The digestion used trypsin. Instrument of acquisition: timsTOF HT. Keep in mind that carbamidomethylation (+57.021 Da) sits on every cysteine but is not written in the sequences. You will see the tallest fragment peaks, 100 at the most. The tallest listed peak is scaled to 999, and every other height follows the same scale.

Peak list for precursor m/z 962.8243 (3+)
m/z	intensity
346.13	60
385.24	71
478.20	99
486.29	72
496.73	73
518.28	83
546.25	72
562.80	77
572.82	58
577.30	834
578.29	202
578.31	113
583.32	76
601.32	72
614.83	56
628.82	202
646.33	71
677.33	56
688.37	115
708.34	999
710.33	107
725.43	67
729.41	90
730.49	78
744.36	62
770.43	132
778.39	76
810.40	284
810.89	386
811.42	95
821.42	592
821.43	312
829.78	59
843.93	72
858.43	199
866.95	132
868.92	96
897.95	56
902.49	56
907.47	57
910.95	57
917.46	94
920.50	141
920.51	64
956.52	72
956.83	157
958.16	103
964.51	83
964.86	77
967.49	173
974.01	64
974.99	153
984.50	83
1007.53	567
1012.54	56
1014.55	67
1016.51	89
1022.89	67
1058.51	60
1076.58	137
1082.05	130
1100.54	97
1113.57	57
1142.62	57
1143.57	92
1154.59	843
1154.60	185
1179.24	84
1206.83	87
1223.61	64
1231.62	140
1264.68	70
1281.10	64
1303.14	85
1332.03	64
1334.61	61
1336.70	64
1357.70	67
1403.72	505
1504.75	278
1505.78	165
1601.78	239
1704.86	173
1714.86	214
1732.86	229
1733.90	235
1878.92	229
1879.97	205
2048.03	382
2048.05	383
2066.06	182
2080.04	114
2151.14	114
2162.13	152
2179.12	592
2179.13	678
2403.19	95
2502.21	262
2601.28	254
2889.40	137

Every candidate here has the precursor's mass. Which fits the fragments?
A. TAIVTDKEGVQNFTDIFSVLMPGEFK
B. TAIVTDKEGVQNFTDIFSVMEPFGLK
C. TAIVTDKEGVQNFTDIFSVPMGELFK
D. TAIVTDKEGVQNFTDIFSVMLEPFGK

A, namely TAIVTDKEGVQNFTDIFSVLMPGEFK. Matching b and y ions: 24 for A, 21 for B, 22 for C and 22 for D.

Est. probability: 99%
Fragment matches:
ion	m/z
y_6	708.34
y_10	1154.59
y_5	577.30
y_7	821.42
b_20	2179.12
y_9	1007.53
b_13	1403.72
b_19-H2O	2048.03
b_15++	810.40
b_14	1504.75
y_22	2502.21
y_23	2601.28
b_15-H2O	1601.78
b_16	1732.86
b_16-H2O	1714.86
b_17	1879.97
b_12++	628.82
b_16-NH3++	858.43
b_19	2066.06
p-H2O+++	956.83
b_18-H2O++	974.99
b_20-NH3	2162.13
y_8	920.50
b_16++	866.95
a_20	2151.14
int NFTD	478.20
y_20++	1143.57
b_7	729.41
b_11-H2O++	562.80
b_5	486.29
b_6	601.32
b_10	1014.55
y_24++	1357.70
b_23-H2O++	1223.61
b_14-NH3++	744.36
b_11	1142.62
y_8-H2O	902.49